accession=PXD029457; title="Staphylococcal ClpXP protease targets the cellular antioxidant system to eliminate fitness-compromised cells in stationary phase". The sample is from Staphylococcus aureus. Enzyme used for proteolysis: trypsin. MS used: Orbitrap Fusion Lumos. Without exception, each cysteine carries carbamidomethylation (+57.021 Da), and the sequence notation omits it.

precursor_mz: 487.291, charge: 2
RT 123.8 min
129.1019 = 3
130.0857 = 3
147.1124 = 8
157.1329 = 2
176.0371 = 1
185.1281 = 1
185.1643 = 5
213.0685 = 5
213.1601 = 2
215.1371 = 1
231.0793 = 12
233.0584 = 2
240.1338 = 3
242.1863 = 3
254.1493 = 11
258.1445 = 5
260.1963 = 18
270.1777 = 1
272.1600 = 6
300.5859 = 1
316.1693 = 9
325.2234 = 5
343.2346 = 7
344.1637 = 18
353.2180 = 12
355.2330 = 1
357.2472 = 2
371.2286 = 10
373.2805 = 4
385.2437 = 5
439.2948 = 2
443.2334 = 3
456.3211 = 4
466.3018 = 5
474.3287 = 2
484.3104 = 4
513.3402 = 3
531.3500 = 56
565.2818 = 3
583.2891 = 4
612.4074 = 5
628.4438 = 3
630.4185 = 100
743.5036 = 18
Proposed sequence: [+27.9949]-MAIVGTIIK 85%; or other 15%
Mods: formylation on the N-terminus; Formula: C44H80N10O12S; Theoretical neutral mass: 972.5678 Da; Cleavages seen: 7 of 8; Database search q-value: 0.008; Source protein: Phenol-soluble modulin alpha 4 peptide (psmA4, P0C823); Residues: 1-9; Protein's organism: Staphylococcus aureus; Precursor neutral mass: 972.567 Da; Order not fixed by the main ion series: M1-A2
Peak annotations:
m/z 147.11: y(1) +K
m/z 260.20: y(2) +I
m/z 373.28: y(3) +I
m/z 474.33: y(4) +T
m/z 531.35: y(5) +G
m/z 630.42: y(6) +V
m/z 743.50: y(7) +I
m/z 231.08: b(2) +[+27.9949]-MA
m/z 344.16: b(3) +I
m/z 443.23: b(4) +V
m/z 129.10: y(1)-H2O
m/z 130.09: y(1)-NH3
m/z 242.19: y(2)-H2O
m/z 456.32: y(4)-H2O
m/z 513.34: y(5)-H2O
m/z 612.41: y(6)-H2O
m/z 213.07: b(2)-H2O
m/z 583.29: b(6)-H2O
m/z 316.17: a(3)
m/z 157.13: internal-AI-CO
m/z 185.13: internal-AI
m/z 185.16: internal-IV-CO
m/z 213.16: internal-IV
m/z 215.14: internal-TI
m/z 240.13: internal-VGT-H2O
m/z 254.15: internal-GTI-H2O
m/z 258.14: internal-VGT
m/z 272.16: internal-GTI
m/z 371.23: internal-IVGT
m/z 385.24: internal-GTII